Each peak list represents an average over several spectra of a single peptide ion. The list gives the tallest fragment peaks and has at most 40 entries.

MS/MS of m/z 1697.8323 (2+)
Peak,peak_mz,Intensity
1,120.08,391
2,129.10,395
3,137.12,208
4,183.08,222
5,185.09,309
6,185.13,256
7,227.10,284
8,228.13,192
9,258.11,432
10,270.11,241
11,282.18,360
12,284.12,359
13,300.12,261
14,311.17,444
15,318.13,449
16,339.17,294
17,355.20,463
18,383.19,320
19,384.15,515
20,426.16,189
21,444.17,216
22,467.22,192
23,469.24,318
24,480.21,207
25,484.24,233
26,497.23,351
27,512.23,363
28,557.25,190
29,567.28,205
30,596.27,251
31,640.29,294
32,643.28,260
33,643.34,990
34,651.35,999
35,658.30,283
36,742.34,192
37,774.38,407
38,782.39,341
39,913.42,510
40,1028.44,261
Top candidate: PQFYFR(+10.01)TTDVTGTIELPEGVEMVMPGDNIK
Match confidence: low, 60%
Annotated peaks: y6 at 643.34, y7 at 774.38, y1-H2O at 129.10, immonium F at 120.08

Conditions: Sample: Escherichia coli. Fragmentation = HCD.